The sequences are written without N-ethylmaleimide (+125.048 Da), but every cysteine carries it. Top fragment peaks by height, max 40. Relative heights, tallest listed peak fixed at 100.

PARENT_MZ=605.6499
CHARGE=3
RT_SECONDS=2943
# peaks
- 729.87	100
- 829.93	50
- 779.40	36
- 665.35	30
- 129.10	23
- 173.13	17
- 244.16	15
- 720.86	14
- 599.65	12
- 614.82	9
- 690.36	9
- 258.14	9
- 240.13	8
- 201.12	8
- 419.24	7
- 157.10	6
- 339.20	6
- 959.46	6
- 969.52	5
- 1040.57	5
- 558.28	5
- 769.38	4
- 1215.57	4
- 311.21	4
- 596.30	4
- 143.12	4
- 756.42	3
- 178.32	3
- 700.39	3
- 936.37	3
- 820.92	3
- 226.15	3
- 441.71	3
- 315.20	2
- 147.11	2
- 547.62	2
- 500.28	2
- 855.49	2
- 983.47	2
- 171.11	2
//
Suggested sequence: GVTVETIRPGDGQNFPK
P(correct): 0.99
Molecular formula: C79H127N23O26
Precursor mass error: -2.4 ppm
Intensity explained: 85%
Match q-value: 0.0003
Order taken from the database: G1-V2, P9-D11, G12-F15
Assignments:
ion	m/z
a2	129.10
y1	147.11
b2	157.10
int. VT-CO	173.13
int. VT	201.12
y2-H2O	226.15
b3-H2O	240.13
y2	244.16
b3	258.14
b4-H2O	339.20
int. ETIR	500.28
y10^2	558.28
prec-H2O^3	599.65
y11^2	614.82
y12^2	665.35
y6	690.36
y13-H2O^2	720.86
y13^2	729.87
y14^2	779.40
y15-H2O^2	820.92
y15^2	829.93
y9	959.46
Probable second peptide in the scan: AVANVNDVIAPK (2+, m/z 605.84): b2 171.11, y3 315.20, y7 756.42, y8 855.49, y10 1040.57

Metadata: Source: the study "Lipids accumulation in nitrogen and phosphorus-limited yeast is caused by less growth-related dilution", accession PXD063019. The study covers Yarrowia lipolytica and Rhodotorula toruloides. Conditions of this sample: strain: IFO0880; material: cells; method: label-free data-dependent acquisition, Orbitrap Fusion Lumos. The digesting enzyme was trypsin. Frag. method: HCD.